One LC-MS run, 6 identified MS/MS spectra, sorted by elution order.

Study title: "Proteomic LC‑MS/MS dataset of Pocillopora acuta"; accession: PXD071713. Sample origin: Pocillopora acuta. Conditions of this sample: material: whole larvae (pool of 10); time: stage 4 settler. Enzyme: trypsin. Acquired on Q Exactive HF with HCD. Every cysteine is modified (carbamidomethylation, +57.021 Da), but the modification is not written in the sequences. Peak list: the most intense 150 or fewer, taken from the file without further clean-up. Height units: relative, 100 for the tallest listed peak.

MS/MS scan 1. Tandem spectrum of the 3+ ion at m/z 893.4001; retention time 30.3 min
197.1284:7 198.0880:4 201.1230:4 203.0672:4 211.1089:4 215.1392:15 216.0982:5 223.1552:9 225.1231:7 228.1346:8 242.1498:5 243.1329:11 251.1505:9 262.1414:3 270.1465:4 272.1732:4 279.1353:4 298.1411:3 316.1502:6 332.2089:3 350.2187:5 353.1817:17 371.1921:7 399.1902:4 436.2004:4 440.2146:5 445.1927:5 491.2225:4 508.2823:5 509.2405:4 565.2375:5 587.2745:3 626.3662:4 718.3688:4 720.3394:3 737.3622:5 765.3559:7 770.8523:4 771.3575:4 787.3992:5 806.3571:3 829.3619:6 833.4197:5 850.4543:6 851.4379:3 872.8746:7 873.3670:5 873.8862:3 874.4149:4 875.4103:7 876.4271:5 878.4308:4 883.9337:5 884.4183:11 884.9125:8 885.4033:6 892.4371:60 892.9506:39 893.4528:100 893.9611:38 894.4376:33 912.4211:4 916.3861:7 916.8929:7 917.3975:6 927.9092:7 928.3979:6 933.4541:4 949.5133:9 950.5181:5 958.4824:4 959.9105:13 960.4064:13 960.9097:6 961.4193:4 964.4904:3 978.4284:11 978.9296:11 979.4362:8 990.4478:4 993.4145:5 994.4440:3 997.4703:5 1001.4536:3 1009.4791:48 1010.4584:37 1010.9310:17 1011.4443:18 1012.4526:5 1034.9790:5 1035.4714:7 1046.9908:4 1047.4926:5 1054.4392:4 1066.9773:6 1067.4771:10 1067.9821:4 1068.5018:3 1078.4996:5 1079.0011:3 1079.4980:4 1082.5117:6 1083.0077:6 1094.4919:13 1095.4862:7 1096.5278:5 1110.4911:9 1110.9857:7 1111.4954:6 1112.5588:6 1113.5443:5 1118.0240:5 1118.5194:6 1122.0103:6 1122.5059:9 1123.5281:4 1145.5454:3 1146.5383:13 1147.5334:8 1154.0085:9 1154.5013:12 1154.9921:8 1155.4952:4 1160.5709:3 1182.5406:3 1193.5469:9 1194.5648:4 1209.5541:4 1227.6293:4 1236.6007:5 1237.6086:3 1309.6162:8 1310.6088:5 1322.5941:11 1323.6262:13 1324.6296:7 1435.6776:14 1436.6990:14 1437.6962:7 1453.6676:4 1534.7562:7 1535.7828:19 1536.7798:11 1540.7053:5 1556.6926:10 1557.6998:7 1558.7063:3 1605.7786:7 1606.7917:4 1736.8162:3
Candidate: ELQSSLTSSGM(ox)SGSYHPFSLETCR selected as M+1 0.99
Mods: oxidation on M11
Explained intensity: 27%
Precursor neutral mass: 2677.178 Da (M+1 peak)
Annotated peaks: y8+ at 1009.48 | b3-H2O+ at 353.18 | a2+ at 215.14 | y17++ at 959.91 | y9+ at 1146.54 | y17++ 13C at 960.41 | y21++ 13C at 1154.50 | b2+ at 243.13 | y19++ 13C at 1067.48 | y21-CH4SO++ 13C at 1122.51 | y21++ at 1154.01 | y20++ at 1110.49 | y9+ 13C at 1147.53 | y10+ at 1309.62 | y16++ at 916.39 | y16++ 13C at 916.89 | y20++ 13C at 1110.99 | y6+ at 765.36 | b2-H2O+ at 225.12 | y17-CH4SO++ at 927.91 | b3+ at 371.19 | y15++ at 872.87 | y19-CH4SO++ 13C at 1035.47 | y19++ at 1066.98 | y21-CH4SO++ at 1122.01 | y17++ 13C2 at 960.91 | y16++ 13C2 at 917.40 | y20++ 13C2 at 1111.50 | y13+ at 1540.71 | y4+ at 565.24 | y19-CH4SO++ at 1034.98 | y10+ 13C at 1310.61 | b4-H2O+ at 440.21 | y12+ at 1453.67 | y17++ 13C3 at 961.42 | y7+ at 912.42 | y3+ at 436.20 | b9+ at 933.45 | y19++ 13C2 at 1067.98 | y13++ at 770.85 | y13++ 13C at 771.36

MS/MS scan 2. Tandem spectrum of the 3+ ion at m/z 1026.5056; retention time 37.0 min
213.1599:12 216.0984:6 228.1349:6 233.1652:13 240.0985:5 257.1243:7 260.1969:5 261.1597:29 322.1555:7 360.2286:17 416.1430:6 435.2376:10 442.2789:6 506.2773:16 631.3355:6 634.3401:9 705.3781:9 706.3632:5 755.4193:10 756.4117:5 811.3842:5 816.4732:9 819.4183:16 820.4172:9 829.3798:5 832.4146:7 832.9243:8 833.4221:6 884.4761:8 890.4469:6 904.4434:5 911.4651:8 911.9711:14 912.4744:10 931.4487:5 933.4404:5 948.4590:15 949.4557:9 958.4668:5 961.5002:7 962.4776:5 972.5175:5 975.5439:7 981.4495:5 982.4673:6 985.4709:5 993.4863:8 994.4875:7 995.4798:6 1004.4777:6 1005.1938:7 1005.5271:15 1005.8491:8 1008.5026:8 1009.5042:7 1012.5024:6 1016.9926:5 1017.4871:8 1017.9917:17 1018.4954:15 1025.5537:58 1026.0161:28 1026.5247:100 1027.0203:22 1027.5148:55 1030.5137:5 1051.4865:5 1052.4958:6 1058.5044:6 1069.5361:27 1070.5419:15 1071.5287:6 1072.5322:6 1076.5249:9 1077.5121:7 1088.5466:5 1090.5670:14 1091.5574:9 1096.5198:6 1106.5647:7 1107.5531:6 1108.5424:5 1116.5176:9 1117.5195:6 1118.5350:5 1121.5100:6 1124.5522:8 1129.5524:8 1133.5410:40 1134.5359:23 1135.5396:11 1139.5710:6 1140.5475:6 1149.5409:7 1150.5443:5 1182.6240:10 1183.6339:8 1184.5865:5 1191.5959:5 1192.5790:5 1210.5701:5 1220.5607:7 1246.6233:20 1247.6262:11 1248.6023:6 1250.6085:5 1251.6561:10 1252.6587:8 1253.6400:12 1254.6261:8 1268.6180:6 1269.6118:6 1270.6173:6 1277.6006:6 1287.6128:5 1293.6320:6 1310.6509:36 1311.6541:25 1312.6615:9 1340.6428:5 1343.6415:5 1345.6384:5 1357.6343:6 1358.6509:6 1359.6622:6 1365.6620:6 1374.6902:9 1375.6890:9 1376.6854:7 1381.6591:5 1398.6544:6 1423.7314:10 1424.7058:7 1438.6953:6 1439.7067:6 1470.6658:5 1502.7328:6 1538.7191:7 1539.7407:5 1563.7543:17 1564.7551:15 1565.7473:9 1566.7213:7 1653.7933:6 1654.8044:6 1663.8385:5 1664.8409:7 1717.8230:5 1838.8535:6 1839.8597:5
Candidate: FLVLGSEGGTYYASQQQLGQENAQALM(ox)R selected as M+2 0.98
Mods: oxidation on M27
Explained intensity: 32%
Precursor neutral mass: 3076.495 Da (M+2 peak)
Annotated peaks: y10+ at 1133.54 | b2+ at 261.16 | y10-CH4SO+ at 1069.54 | y10+ 13C at 1134.54 | y11+ at 1246.62 | b3+ at 360.23 | y7+ at 819.42 | y4+ at 506.28 | y8+ at 948.46 | y10-CH4SO+ 13C at 1070.54 | a2+ at 233.17 | y11+ 13C at 1247.63 | y10+ 13C2 at 1135.54 | y7-CH4SO+ at 755.42 | y3+ at 435.24 | y11-CH4SO+ at 1182.62 | y12+ at 1374.69 | y9+ at 1076.52 | y10-NH3+ at 1116.52 | y8+ 13C at 949.46 | y12+ 13C at 1375.69 | y5+ at 634.34 | y6+ at 705.38 | y7+ 13C at 820.42 | b11+ at 1124.55 | y11-CH4SO+ 13C at 1183.63 | b11-H2O+ at 1106.56 | y2+ at 322.16 | b10+ at 961.50 | y12+ 13C2 at 1376.69 | b13+ 13C at 1359.66 | b13+ at 1358.65 | b12-H2O+ at 1269.61 | internal-GGT at 216.10 | b12-H2O+ 13C at 1270.62 | y10-NH3+ 13C at 1117.52 | y12-NH3+ at 1357.63 | y9-H2O+ at 1058.50 | y13+ at 1502.73 | y4-CH4SO+ at 442.28 | b13-H2O+ at 1340.64 | y19++ at 1108.54 | b12+ at 1287.61 | y15+ at 1717.82 | y8-NH3+ at 931.45

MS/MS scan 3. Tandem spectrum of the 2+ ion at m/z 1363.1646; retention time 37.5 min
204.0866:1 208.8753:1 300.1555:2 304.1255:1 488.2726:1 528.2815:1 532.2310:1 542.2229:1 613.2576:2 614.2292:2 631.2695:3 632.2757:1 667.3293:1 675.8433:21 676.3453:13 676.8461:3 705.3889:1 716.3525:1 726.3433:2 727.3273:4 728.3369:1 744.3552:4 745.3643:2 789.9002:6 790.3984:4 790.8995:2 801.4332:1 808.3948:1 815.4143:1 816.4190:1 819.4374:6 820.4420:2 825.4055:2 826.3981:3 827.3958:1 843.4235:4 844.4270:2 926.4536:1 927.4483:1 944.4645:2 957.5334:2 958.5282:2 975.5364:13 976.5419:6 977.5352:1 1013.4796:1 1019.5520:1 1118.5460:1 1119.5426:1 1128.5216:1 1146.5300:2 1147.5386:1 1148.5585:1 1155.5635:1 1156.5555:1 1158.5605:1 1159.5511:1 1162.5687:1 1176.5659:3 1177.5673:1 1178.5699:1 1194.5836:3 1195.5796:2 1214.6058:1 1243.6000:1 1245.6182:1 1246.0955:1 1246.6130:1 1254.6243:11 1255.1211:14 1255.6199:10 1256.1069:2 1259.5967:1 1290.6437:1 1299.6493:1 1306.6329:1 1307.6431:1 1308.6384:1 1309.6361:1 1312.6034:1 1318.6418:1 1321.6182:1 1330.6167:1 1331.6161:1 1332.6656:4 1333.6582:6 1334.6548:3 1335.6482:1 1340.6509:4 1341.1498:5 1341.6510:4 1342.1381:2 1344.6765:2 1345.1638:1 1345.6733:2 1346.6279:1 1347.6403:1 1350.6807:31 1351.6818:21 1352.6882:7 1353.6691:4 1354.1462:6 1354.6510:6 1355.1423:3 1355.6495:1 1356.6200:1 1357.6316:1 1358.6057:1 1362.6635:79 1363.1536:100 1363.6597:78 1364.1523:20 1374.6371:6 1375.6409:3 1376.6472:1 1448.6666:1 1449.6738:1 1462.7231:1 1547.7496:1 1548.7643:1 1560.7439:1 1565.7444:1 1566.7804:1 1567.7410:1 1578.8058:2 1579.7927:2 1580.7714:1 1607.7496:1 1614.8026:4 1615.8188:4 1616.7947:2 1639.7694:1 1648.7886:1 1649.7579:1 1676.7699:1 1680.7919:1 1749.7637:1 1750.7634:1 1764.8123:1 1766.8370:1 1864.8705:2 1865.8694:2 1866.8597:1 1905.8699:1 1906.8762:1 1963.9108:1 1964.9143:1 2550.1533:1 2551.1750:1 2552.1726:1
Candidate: TDANSAALVTSDIDPYDRPFLTGER selected as M+1 0.99
Mods: none
Explained intensity: 79%
Precursor neutral mass: 2724.315 Da (M+1 peak)
Annotated peaks: prec++ 13C at 1363.15 | prec++ at 1362.66 | prec++ 13C2 at 1363.66 | y11+ at 1350.68 | y11+ 13C at 1351.68 | prec++ 13C3 at 1364.15 | y23++ 13C at 1255.12 | y8+ at 975.54 | y23++ at 1254.62 | y23++ 13C2 at 1255.62 | y11+ 13C2 at 1352.69 | prec-NH3++ at 1354.15 | y7+ at 819.44 | prec-NH3++ 13C at 1354.65 | y11-NH3+ at 1333.66 | y8+ 13C at 976.54 | y13++ at 789.90 | b14+ at 1374.64 | b9+ at 843.42 | prec-H2O++ at 1353.67 | b8+ at 744.36 | y13++ 13C at 790.40 | y11-H2O+ at 1332.67 | b8-NH3+ at 727.33 | y11-NH3+ 13C at 1334.65 | b14+ 13C at 1375.64 | b9-NH3+ at 826.40 | prec-NH3++ 13C2 at 1355.14 | b7+ at 631.27 | y7+ 13C at 820.44 | b8-H2O+ at 726.34 | y13+ at 1578.81 | y8-NH3+ at 958.53 | b9+ 13C at 844.43 | b10+ at 944.46 | b9-H2O+ at 825.41 | y16-NH3+ at 1864.87 | y13++ 13C2 at 790.90 | y16-NH3+ 13C at 1865.87 | b7-H2O+ at 613.26 | b8+ 13C at 745.36 | b12+ at 1146.53 | y8-H2O+ at 957.53 | b9-NH3+ 13C at 827.40 | b18+ at 1905.87 | b18+ 13C at 1906.88 | y7-H2O+ at 801.43 | y11-NH3+ 13C2 at 1335.65 | b17+ at 1749.76 | b14+ 13C2 at 1376.65 | y17-NH3+ at 1963.91 | b17+ 13C at 1750.76 | b12+ 13C at 1147.54 | b14-NH3+ at 1357.63 | prec-NH3++ 13C3 at 1355.65 | b14-H2O+ at 1356.62 | b11-H2O+ at 1013.48 | b10-H2O+ at 926.45 | y23-H2O++ at 1245.62 | b8-NH3+ 13C at 728.34 | b13+ at 1259.60 | y23-NH3++ at 1246.10 | y17-NH3+ 13C at 1964.91 | b7+ 13C at 632.28 | y12-NH3+ at 1448.67 | a8+ at 716.35 | y14-NH3+ at 1676.77 | b6-H2O+ at 542.22 | y20++ at 1118.55 | y16-NH3+ 13C2 at 1866.86 | b12-H2O+ at 1128.52 | y12-NH3+ 13C at 1449.67

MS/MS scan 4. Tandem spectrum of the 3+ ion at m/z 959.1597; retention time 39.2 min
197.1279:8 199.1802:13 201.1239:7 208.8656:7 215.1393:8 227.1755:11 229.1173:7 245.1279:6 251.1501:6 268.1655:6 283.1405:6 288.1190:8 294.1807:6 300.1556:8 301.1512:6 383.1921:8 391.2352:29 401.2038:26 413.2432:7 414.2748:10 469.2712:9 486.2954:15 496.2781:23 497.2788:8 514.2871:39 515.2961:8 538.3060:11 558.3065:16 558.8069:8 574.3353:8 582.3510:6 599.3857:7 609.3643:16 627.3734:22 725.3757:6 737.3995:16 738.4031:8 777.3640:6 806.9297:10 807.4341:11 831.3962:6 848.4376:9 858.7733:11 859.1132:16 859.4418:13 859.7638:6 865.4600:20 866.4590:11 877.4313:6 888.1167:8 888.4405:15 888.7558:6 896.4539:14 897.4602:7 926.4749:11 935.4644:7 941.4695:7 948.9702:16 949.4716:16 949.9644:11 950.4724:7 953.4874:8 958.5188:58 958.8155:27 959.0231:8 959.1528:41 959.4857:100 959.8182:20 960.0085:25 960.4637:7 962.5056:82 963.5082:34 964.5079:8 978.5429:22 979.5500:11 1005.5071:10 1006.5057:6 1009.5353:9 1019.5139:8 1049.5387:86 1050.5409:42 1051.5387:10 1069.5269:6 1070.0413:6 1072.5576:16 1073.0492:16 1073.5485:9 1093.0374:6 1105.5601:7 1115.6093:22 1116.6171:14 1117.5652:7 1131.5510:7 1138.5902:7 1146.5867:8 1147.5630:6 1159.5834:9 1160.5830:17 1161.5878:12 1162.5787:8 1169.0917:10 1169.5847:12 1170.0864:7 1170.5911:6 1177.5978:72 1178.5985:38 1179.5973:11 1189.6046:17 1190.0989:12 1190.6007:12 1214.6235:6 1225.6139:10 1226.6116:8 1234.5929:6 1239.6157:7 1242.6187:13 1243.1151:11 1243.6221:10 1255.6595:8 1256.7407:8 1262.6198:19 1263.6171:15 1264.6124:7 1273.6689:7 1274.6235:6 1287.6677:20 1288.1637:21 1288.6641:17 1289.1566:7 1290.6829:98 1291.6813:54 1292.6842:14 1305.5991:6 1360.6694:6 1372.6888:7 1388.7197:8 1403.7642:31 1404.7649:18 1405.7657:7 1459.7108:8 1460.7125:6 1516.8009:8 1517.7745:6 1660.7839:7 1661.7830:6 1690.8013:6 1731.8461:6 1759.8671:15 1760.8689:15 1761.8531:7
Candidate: VGGSPVSFPYRDPTEAVHIQAQFPFK selected as M+1 0.99
Mods: none
Explained intensity: 27%
Precursor neutral mass: 2874.457 Da (M+1 peak)
Annotated peaks: y3+ at 391.24 | internal-TEAV at 401.20 | y8+ at 978.54 | y9+ at 1115.61 | y22++ 13C at 1288.16 | y22++ at 1287.67 | y7+ at 865.46 | b12+ at 1262.62 | y22++ 13C2 at 1288.66 | b22-NH3++ at 1160.58 | y20++ at 1189.60 | y9++ at 558.31 | b18++ at 948.97 | y18++ at 1072.56 | b18++ 13C at 949.47 | y6+ at 737.40 | b12+ 13C at 1263.62 | b17+ at 1759.87 | b17+ 13C at 1760.87 | y9+ 13C at 1116.62 | b23++ at 1242.62 | b22++ 13C at 1169.58 | y20++ 13C2 at 1190.60 | y20++ 13C at 1190.10 | y7+ 13C at 866.46 | y4+ at 538.31 | y8+ 13C at 979.55 | b23++ 13C at 1243.12 | y14++ 13C at 807.43 | y14++ at 806.93 | b22++ at 1169.09 | b19++ at 1005.51 | b23++ 13C2 at 1243.62 | y7-NH3+ at 848.44 | y6+ 13C at 738.40 | y9++ 13C at 558.81 | internal-EAV at 300.16 | y22++ 13C3 at 1289.16 | b12+ 13C2 at 1264.61 | b22++ 13C2 at 1170.09 | b16+ at 1660.78 | y2+ at 294.18 | b22++ 13C3 at 1170.59 | b4+ at 301.15 | b4-H2O+ at 283.14 | b16+ 13C at 1661.78 | b20++ at 1069.53

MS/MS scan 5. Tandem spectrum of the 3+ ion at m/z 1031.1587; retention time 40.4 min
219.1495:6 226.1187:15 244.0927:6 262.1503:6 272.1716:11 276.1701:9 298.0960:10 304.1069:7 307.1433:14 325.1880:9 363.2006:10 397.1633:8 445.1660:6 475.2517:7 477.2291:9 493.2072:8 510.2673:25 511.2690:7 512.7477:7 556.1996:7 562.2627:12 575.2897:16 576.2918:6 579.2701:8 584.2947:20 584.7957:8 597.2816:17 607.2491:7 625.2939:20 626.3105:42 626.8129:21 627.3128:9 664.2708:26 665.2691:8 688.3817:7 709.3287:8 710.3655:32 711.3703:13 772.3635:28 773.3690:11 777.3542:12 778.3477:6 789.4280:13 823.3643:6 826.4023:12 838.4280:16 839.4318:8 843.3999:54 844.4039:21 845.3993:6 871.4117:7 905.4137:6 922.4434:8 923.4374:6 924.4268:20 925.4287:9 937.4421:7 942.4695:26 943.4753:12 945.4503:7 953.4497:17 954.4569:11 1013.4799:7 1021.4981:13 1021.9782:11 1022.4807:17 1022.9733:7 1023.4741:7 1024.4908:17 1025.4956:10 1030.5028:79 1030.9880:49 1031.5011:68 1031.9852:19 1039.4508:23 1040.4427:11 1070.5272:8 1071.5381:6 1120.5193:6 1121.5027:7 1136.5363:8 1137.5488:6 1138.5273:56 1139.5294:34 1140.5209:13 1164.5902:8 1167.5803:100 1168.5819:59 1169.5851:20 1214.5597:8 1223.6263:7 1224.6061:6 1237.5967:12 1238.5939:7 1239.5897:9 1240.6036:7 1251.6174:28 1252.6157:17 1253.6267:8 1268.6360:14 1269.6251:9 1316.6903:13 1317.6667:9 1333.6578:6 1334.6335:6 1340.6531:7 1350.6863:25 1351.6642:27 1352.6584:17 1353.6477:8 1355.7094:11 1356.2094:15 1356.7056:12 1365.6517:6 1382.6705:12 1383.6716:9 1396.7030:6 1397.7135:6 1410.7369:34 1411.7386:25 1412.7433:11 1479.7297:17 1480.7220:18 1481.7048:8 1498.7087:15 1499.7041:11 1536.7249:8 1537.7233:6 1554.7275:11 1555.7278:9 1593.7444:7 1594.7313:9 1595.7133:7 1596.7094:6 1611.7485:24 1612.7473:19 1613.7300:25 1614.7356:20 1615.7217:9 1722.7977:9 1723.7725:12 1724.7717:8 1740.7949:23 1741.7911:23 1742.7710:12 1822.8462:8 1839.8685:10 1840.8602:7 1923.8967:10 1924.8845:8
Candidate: HCVSLIQDANLVEGGDNTPQVAFDFTSR selected as M+1 0.99
Mods: only the fixed ones
Explained intensity: 54%
Precursor neutral mass: 3090.454 Da (M+1 peak)
Annotated peaks: y10+ at 1167.58 | y10+ 13C at 1168.58 | b10+ at 1138.53 | y7+ at 843.40 | b11++ at 626.31 | b10+ 13C at 1139.53 | b6+ at 710.37 | y6+ at 772.36 | b11+ at 1251.62 | y8+ at 942.47 | b12+ at 1350.69 | y4+ at 510.27 | y15+ at 1611.75 | y16+ 13C at 1741.79 | y16+ at 1740.79 | y7+ 13C at 844.40 | b11++ 13C at 626.81 | y10+ 13C2 at 1169.59 | y5+ at 625.29 | y10++ at 584.29 | y15+ 13C at 1612.75 | b13+ 13C at 1480.72 | b11+ 13C at 1252.62 | b8+ at 953.45 | b9+ at 1024.49 | b5+ at 597.28 | b13+ at 1479.73 | b7+ at 838.43 | y10-H2O++ at 575.29 | internal-PQ at 226.12 | y11+ at 1268.64 | b6+ 13C at 711.37 | y8+ 13C at 943.48 | y16-NH3+ at 1723.77 | y12+ at 1382.67 | y6+ 13C at 773.37 | y14+ at 1554.73 | b8+ 13C at 954.46 | b9+ 13C at 1025.50 | b18+ at 1923.90 | y3+ at 363.20 | y17+ at 1839.87 | b2+ at 298.10 | y14+ 13C at 1555.73 | b8++ at 477.23 | y15-NH3+ at 1594.73 | b11++ 13C2 at 627.31 | internal-PQV at 325.19 | y12+ 13C at 1383.67 | b11+ 13C2 at 1253.63 | b7+ 13C at 839.43 | b5-H2O+ at 579.27 | y10++ 13C at 584.80 | y9+ at 1070.53 | b17+ at 1822.85 | b3+ at 397.16 | b18+ 13C at 1924.88 | y16-NH3+ 13C at 1724.77 | y17+ 13C at 1840.86 | y4+ 13C at 511.27 | a11+ at 1223.63 | b9++ at 512.75 | b10-NH3+ at 1121.50 | y9+ 13C at 1071.54 | b12-NH3+ at 1333.66 | y2+ at 262.15 | y12-NH3+ at 1365.65 | internal-QD at 244.09 | b10-H2O+ at 1120.52

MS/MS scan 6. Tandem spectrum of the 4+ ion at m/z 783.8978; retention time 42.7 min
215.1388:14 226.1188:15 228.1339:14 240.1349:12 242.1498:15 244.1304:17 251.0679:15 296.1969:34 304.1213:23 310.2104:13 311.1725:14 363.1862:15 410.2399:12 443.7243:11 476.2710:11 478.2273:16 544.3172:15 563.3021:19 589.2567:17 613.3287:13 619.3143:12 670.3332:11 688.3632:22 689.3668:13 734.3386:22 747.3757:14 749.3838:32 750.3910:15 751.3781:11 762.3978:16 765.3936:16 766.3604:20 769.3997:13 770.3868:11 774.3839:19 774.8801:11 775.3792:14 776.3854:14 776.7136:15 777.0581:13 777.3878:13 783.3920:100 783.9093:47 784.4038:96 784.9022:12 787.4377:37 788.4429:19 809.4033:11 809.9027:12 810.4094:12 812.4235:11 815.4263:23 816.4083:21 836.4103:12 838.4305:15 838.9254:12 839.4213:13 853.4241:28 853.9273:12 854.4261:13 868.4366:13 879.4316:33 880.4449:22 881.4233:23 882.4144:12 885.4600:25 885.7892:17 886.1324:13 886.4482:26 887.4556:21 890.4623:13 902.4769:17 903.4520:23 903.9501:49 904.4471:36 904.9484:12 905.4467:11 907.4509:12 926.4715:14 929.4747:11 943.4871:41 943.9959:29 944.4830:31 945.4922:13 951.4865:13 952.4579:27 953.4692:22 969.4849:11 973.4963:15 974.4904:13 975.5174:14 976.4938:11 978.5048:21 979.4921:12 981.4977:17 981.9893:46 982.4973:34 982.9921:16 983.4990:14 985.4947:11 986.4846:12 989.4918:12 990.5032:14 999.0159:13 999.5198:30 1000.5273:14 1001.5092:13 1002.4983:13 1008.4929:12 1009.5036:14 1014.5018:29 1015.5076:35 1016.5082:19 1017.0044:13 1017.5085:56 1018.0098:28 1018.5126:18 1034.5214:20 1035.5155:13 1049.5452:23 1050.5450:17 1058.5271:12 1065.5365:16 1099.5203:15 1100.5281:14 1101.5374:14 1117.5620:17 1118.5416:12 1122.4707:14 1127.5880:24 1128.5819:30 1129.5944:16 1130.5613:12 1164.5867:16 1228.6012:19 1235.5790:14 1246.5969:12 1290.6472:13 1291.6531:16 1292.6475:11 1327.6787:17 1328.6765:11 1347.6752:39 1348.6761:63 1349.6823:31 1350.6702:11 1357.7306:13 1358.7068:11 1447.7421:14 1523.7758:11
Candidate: KDSFPLVWEQ(deam)PLKGETFELHWSITDK selected as M+1 0.85; other 0.15
Mods: deamidation on Q10
Explained intensity: 21%
Precursor neutral mass: 3131.562 Da (M+1 peak)
Annotated peaks: b7+ at 787.44 | y17++ at 1015.51 | y8-H2O+ 13C at 982.50 | y6+ at 749.38 | y8+ at 999.52 | y9+ at 1128.58 | y7+ at 886.45 | y22+++ at 885.46 | b6+ at 688.36 | y7+ 13C at 887.46 | b7+ 13C at 788.44 | y5+ at 563.30 | b2+ at 244.13 | y22+++ 13C at 885.79 | y22++ at 1327.68 | y8-H2O+ at 981.50 | y15++ at 902.48 | y9+ 13C at 1129.59 | b4+ at 478.23 | b8+ at 973.50 | b2-H2O+ at 226.12 | y6+ 13C at 750.39 | y3+ at 363.19 | y8-H2O+ 13C2 at 983.50 | y8+ 13C at 1000.53 | internal-PLV at 310.21 | y7-H2O+ at 868.44 | b17++ at 1002.50 | b6+ 13C at 689.37 | b18-NH3++ at 1058.53 | y4+ at 476.27 | y7++ at 443.72